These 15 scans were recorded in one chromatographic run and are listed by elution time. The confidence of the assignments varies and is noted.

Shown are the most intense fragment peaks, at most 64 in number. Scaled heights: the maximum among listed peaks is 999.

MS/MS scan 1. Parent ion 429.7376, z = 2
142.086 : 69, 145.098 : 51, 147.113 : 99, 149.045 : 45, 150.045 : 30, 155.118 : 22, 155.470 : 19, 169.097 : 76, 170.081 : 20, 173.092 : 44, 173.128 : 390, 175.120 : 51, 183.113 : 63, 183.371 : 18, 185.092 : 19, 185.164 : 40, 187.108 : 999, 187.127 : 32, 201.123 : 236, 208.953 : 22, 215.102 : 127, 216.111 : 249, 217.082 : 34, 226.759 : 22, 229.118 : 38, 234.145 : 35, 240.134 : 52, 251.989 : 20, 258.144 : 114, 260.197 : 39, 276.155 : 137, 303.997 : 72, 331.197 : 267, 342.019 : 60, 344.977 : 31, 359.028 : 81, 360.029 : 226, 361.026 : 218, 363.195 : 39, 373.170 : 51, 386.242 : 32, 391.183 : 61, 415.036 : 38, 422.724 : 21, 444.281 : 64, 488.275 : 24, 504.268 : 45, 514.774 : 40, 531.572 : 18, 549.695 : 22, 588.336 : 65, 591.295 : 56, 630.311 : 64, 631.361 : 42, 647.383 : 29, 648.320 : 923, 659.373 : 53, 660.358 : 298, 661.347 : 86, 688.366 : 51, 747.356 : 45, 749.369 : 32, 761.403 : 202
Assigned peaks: no assignments
Proposed sequence: none found

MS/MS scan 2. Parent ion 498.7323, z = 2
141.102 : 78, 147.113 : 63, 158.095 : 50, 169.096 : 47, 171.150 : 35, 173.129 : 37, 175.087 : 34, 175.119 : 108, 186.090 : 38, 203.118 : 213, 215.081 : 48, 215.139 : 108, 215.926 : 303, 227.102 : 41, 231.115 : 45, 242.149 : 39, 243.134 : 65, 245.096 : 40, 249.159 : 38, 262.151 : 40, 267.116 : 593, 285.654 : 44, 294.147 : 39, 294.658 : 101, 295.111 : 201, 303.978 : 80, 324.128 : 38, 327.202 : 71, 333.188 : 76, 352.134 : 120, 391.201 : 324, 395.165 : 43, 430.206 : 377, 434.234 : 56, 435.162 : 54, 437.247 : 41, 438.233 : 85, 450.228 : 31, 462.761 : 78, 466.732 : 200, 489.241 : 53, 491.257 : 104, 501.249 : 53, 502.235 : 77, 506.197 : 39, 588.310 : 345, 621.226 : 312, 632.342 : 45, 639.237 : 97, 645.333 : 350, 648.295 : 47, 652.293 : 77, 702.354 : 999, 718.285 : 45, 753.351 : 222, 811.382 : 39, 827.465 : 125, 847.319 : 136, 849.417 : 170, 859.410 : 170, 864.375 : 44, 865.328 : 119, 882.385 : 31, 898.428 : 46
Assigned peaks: no assignments
Proposed sequence: none found

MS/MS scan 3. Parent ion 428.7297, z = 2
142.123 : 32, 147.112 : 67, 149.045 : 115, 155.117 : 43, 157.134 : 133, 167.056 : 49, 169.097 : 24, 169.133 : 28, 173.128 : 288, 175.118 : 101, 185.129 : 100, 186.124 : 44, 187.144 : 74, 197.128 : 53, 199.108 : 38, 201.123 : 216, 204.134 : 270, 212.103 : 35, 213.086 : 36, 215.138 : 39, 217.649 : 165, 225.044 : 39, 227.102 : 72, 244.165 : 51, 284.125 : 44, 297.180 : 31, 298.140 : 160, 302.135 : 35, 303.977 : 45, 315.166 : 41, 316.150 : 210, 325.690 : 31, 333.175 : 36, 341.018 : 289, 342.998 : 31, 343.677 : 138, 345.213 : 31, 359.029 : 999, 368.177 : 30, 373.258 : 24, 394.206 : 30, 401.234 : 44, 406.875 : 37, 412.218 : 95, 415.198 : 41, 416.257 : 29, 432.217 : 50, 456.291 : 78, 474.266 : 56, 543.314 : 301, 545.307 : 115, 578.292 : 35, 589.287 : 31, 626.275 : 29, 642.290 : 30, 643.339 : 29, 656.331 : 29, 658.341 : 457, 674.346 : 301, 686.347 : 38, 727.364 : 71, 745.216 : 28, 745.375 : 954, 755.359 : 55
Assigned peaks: y1+ at 175.118, y4+ at 474.266, y5+ at 589.287, y6+ at 686.347, y6++ at 343.677
Proposed sequence: VAPDLGER
Confidence: 0.65
Not ruled out: -

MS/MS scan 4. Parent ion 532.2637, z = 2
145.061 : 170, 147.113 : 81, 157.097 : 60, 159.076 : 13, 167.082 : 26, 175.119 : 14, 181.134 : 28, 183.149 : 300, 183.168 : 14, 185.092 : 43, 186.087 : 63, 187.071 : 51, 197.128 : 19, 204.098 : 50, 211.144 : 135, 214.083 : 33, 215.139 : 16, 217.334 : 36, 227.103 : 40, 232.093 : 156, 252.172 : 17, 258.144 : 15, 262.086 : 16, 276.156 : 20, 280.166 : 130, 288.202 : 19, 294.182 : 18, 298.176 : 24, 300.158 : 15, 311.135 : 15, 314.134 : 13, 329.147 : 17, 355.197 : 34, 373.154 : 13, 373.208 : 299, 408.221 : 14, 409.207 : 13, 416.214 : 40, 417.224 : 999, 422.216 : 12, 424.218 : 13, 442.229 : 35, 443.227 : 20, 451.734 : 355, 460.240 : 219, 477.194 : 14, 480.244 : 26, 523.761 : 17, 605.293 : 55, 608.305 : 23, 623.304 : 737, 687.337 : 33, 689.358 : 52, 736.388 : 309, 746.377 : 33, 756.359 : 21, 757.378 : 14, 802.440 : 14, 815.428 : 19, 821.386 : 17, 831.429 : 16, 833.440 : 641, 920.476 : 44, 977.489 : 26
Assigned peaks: y1+ at 147.113, y2+ at 276.156, y5+ at 689.358, y6+ at 802.440, b2+ at 262.086, y2-H2O+ at 258.144
Proposed sequence: NM[Oxidation]LRQEEK
Confidence: 0.55
Not ruled out: -

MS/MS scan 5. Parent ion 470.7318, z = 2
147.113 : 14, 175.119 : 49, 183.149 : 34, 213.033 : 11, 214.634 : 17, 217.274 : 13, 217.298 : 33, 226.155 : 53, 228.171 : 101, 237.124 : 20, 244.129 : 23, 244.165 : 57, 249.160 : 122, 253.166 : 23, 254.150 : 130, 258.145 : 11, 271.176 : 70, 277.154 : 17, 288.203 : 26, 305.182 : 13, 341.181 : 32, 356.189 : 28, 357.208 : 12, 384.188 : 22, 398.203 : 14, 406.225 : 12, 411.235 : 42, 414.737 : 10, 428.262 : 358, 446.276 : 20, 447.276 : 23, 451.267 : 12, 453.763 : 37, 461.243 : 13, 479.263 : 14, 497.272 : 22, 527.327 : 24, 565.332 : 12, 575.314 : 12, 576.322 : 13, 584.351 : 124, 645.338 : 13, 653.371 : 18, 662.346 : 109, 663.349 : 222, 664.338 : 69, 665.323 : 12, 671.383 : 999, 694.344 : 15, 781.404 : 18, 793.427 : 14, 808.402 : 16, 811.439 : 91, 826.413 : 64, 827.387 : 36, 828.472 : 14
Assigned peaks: y1+ at 175.119, y2+ at 288.203, y6+ at 827.387, b2+ at 277.154, y2-NH3+ at 271.176, y4-NH3++ at 244.129, a2+ at 249.160
Proposed sequence: IYC[Carbamidomethyl]TDLR
Confidence: 0.30
Not ruled out: -

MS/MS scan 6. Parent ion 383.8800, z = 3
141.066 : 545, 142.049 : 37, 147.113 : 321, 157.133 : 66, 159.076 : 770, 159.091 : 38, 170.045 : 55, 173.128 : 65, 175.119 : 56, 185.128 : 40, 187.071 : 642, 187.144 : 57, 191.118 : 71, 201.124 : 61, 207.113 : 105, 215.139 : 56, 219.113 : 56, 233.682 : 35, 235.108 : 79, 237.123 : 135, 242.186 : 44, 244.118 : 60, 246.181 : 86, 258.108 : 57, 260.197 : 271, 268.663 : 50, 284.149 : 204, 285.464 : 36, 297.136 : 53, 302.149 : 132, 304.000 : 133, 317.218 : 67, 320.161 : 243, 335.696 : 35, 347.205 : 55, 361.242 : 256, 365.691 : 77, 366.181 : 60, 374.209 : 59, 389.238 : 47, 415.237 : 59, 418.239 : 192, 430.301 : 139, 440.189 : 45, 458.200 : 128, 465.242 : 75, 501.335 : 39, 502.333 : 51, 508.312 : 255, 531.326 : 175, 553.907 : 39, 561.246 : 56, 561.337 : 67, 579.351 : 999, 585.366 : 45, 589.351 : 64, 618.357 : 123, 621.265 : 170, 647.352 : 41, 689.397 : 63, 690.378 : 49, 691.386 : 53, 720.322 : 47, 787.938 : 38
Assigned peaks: y1+ at 147.113, y2+ at 246.181, y3+ at 317.218, y4+ at 430.301, b4+ at 458.200, b5+ at 621.265, b6+ at 720.322, b4-H2O+ at 440.189
Proposed sequence: ERGDYVLAVK
Confidence: 0.85
Not ruled out: -

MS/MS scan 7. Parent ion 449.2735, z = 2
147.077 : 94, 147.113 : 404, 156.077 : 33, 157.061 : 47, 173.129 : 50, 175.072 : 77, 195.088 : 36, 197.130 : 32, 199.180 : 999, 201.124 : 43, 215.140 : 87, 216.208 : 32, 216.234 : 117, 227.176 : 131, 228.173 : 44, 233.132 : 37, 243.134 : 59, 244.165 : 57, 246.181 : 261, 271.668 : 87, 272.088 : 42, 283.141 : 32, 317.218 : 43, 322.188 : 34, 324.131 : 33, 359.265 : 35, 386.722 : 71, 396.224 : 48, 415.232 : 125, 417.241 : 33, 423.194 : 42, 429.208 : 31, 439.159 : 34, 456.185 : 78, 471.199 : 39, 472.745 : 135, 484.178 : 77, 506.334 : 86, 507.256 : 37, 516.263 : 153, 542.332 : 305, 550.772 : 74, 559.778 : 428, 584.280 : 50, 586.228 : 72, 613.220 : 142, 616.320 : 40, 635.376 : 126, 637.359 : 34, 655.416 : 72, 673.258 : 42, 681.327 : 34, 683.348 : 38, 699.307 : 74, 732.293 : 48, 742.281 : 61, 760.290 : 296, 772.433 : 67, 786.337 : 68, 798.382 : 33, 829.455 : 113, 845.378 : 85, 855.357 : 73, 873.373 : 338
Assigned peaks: y1+ at 147.113, y3+ at 317.218, y5+ at 542.332, y5++ at 271.668, y6+ at 655.416, b2+ at 243.134, a2+ at 215.140
Proposed sequence: ELLPQGIK
Confidence: 0.40
Not ruled out: -
Probable second peptide in the scan: LISSDGHEFIVK/3 at m/z 448.91, with b2+ at 227.176, y2+ at 246.181, y3+ at 359.265, y4+ at 506.334, b5+ at 516.263, y5+ at 635.376, y6+ at 772.433, y7+ at 829.455

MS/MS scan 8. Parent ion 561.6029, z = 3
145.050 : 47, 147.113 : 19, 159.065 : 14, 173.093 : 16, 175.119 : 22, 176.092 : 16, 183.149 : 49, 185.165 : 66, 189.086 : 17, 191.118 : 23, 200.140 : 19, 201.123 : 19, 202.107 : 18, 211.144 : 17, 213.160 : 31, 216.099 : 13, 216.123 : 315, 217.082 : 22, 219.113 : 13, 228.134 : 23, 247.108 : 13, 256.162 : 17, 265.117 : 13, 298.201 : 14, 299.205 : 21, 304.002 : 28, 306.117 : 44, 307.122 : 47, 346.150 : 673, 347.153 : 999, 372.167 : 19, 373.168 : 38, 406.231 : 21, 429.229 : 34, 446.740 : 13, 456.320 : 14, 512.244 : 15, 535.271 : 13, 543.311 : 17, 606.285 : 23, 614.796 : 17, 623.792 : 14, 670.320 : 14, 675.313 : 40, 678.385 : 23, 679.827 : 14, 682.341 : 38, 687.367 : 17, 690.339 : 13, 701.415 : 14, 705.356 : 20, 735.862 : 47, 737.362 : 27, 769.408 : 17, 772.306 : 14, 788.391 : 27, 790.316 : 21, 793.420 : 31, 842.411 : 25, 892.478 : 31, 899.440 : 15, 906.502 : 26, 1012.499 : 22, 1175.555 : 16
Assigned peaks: no assignments
Proposed sequence: not identified

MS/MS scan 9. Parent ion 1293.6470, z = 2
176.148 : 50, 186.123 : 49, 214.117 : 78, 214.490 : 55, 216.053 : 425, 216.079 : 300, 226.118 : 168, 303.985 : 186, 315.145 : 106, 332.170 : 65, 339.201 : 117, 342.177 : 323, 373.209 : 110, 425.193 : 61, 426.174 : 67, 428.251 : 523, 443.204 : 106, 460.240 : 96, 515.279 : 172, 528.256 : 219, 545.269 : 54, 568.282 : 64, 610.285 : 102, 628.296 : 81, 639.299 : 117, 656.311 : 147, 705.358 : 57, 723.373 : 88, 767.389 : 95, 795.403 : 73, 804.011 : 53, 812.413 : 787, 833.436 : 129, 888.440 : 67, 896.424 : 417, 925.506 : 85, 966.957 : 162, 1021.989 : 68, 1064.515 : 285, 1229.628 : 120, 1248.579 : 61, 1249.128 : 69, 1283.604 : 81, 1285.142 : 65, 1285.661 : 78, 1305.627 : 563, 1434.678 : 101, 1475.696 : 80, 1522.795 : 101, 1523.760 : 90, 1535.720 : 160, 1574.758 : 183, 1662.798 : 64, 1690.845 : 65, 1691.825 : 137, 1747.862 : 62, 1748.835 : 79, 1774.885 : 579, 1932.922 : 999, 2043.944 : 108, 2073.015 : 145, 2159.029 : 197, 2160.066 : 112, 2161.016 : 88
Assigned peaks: no assignments
Proposed sequence: no peptide assigned

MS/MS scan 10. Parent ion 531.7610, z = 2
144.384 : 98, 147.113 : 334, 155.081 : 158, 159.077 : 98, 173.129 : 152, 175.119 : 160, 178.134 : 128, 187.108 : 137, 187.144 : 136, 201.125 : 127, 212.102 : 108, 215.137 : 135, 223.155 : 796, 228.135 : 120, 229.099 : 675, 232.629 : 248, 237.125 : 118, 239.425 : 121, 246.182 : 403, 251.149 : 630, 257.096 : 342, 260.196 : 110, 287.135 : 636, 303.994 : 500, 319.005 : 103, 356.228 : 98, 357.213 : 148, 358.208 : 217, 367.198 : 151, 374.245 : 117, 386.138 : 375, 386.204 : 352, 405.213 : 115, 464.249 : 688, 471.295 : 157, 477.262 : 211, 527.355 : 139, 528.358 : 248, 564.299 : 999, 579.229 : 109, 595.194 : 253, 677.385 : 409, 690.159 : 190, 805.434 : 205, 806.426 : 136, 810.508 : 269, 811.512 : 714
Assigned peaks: no assignments
Proposed sequence: not identified

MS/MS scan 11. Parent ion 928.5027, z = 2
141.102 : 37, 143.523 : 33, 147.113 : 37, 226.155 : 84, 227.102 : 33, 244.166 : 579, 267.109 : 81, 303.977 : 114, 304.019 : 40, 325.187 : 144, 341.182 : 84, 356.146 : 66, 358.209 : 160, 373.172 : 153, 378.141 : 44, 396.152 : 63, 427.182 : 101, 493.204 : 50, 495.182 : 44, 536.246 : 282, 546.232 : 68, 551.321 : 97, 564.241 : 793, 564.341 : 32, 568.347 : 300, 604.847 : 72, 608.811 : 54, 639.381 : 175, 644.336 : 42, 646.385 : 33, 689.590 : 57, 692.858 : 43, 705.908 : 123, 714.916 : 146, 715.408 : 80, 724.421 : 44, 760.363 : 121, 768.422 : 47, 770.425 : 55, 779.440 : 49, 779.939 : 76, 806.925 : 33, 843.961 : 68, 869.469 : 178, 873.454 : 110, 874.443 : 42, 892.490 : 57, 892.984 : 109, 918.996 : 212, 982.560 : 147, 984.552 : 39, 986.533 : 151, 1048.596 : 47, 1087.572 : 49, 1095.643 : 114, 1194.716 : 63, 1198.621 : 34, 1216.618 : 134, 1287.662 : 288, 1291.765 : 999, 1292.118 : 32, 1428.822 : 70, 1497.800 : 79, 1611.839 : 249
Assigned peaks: no assignments
Proposed sequence: unidentified

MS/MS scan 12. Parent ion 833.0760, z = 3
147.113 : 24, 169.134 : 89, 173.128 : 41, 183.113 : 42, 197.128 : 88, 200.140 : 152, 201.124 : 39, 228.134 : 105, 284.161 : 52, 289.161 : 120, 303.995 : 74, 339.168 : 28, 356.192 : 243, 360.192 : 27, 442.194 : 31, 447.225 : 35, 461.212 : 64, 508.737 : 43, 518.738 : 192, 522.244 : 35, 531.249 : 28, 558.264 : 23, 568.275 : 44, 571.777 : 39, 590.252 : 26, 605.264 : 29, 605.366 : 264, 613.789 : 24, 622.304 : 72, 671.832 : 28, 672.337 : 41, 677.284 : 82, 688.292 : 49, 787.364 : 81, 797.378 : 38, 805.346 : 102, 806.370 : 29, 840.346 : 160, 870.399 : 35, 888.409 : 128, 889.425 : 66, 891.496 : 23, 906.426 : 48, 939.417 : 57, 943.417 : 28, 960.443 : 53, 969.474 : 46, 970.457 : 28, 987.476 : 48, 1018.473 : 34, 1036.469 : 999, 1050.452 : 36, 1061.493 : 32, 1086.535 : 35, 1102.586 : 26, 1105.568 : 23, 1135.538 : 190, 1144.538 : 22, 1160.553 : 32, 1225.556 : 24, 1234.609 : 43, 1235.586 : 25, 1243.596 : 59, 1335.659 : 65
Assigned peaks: no assignments
Proposed sequence: unknown

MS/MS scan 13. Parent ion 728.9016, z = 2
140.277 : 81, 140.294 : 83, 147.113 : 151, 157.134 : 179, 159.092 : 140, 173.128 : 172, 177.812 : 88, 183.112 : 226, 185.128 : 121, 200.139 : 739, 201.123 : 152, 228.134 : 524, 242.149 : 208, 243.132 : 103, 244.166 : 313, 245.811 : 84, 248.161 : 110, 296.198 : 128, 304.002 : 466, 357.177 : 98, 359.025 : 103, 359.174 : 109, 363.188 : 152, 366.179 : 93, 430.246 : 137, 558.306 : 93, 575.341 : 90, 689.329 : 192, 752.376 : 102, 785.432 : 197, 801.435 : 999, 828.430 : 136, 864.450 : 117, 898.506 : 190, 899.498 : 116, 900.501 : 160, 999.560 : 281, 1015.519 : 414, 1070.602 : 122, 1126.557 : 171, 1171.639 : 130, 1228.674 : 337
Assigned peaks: y1+ at 147.113, y2+ at 248.161, y3+ at 363.188, y5+ at 575.341, y7+ at 801.435, y8+ at 900.501, y9+ at 1015.519, b2+ at 201.123, y10-NH3+ at 1126.557, b2-H2O+ at 183.112, b3-H2O+ at 296.198, b8-H2O+ at 864.450, a2+ at 173.128, internal LQD at 357.177
Proposed sequence: LSLQDVPELVDTK
Confidence: 0.95
Not ruled out: -
Probable second peptide in the scan: NLGTATLNIQWPK/2 at m/z 728.40, with b2+ at 228.134, y2+ at 244.166, y3+ at 430.246, y4+ at 558.306, y6+ at 785.432, y8+ at 999.560, y9+ at 1070.602, y11+ at 1228.674

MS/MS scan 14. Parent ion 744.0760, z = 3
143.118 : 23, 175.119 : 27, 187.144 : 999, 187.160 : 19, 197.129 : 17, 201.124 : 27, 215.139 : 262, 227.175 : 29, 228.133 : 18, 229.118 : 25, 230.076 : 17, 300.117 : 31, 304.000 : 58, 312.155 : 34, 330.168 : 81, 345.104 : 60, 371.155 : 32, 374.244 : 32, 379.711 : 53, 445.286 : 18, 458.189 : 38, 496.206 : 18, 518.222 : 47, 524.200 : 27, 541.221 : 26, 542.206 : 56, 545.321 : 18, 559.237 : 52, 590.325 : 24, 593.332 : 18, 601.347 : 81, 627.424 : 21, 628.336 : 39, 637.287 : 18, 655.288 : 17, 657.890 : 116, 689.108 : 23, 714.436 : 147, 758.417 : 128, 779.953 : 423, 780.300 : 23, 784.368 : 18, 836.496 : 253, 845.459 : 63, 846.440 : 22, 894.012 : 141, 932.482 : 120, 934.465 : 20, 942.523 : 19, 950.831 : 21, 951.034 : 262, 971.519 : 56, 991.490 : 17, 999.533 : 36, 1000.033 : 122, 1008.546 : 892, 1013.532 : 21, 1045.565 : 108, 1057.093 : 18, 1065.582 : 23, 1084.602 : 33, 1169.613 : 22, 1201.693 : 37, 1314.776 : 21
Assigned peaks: no assignments
Proposed sequence: not identified

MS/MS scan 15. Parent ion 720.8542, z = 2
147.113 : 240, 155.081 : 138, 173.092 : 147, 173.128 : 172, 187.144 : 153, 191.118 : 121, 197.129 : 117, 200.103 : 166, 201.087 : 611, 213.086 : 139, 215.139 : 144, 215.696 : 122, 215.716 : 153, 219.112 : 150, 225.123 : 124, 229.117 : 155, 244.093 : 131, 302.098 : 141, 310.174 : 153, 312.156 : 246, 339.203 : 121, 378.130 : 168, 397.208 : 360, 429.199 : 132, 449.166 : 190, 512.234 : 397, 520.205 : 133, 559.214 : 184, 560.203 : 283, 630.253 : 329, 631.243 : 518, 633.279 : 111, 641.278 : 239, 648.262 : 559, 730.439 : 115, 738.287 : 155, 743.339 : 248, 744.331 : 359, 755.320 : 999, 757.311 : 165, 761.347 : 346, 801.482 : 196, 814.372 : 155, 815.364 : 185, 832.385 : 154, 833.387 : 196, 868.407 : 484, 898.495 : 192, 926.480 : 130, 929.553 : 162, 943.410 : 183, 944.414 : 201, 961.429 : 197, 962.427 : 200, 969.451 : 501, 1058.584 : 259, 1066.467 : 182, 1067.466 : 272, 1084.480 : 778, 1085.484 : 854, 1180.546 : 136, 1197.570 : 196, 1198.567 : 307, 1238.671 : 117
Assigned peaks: no assignments
Proposed sequence: unknown
Part of the spectrum fits: QAFDDAIAELDTLNEDSYK/3 at m/z 720.00, with y1+ at 147.113, b2+ at 200.103, y2+ at 310.174, y3+ at 397.208, y4+ at 512.234, y5+ at 641.278, b6+ at 648.262, y6+ at 755.320, b7+ at 761.347, b8+ at 832.385, y7+ at 868.407, b9+ at 961.429, y8+ at 969.451, y9+ at 1084.480, y10+ at 1197.570

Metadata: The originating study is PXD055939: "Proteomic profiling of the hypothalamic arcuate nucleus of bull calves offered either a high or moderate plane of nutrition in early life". Species of origin: Bos taurus. The sample: material: hypothalamic arcuate nucleus. The sample was digested using trypsin. MS2 spectra: HCD, acquired on Q Exactive HF.